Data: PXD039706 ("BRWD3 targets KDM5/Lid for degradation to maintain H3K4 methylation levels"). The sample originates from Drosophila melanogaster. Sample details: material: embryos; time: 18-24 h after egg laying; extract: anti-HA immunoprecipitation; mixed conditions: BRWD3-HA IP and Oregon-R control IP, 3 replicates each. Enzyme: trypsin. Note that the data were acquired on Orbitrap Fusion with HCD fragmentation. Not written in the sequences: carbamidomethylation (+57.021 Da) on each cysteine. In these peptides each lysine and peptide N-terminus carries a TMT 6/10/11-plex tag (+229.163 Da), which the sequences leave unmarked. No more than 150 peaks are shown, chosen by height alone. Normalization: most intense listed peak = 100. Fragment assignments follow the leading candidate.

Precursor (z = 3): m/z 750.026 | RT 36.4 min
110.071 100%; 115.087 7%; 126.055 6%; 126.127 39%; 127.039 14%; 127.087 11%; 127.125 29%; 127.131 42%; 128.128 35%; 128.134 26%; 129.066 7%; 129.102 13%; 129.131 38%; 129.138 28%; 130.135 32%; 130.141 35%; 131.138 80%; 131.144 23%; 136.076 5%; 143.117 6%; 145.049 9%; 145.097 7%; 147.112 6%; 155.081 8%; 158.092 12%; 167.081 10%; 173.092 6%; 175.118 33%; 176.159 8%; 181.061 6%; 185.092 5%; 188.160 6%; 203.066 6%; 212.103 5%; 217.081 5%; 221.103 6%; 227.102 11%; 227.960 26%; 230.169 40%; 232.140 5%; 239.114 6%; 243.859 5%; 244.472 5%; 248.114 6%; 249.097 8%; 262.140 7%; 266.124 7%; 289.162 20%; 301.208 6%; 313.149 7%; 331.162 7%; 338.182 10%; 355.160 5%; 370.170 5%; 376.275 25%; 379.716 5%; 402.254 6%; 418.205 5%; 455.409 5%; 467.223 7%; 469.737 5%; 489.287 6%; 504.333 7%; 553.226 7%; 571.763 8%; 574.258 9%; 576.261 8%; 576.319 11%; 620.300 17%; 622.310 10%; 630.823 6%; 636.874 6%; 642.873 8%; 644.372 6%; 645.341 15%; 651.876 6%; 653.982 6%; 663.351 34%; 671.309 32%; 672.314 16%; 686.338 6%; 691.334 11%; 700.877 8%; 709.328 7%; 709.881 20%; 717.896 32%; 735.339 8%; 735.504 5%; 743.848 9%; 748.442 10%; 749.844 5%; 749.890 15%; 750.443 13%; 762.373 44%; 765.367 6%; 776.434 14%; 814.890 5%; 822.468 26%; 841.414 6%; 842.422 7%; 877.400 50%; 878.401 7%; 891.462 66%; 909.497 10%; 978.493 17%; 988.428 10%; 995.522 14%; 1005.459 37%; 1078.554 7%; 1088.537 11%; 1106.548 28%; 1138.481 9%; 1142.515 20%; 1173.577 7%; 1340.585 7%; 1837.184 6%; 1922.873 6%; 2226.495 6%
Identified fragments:
| m/z | ion |
|---|---|
| 175.118 | y_1 +R |
| 232.140 | y_2 +G |
| 289.162 | y_3 +G |
| 418.205 | y_4 +E |
| 620.300 | y_6 +TT |
| 691.334 | y_7 +A |
| 762.373 | y_8 +A |
| 877.400 | y_9 +D |
| 1005.459 | y_10 +Q |
| 1142.515 | y_11 +H |
| 571.763 | y_11²⁺ |
| 301.208 | b_1 +A |
| 402.254 | b_2 +T |
| 489.287 | b_3 +S |
| 576.319 | b_4 +S |
| 663.351 | b_5 +S |
| 776.434 | b_6 +L |
| 891.462 | b_7 +D |
| 978.493 | b_8 +S |
| 1106.548 | b_9 +Q |
| 622.310 | b_10²⁺ +H |
| 686.338 | b_11²⁺ +Q |
| 743.848 | b_12²⁺ +D |
| 814.890 | b_14²⁺ +AA |
| 158.092 | y_1-NH3 |
| 988.428 | y_10-NH3 |
| 1340.585 | y_13-NH3 |
| 645.341 | b_5-H2O |
| 1088.537 | b_9-H2O |
| 735.339 | b_12-NH3²⁺ |
| 748.442 | a_6 |
| 1078.554 | a_9 |
| 145.097 | internal AT-CO |
| 155.081 | internal AT-H2O |
| 173.092 | internal AT |
| 203.066 | internal DS |
| 266.124 | internal QH |
| 110.071 | immonium H |
| 230.169 | whole tag |
| 126.127 | reporter |
| 127.125 | reporter |
| 127.131 | reporter |
| 128.128 | reporter |
| 128.134 | reporter |
| 129.131 | reporter |
| 129.138 | reporter |
| 130.135 | reporter |
| 130.141 | reporter |
| 131.138 | reporter |
| 131.144 | reporter |
| 878.401 | y_9+i |
Suggested sequence: ATSSSLDSQHQDAATTEGGR
Conf.: 99%
Mods: only the fixed ones | Theoretical neutral mass: 2247.0566 Da | Explained intensity: 65% | Protein: Complex I assembly factor Egm, mitochondrial (Egm, Q5U117) | Location: 30-49 | Observed mass: 2247.056 Da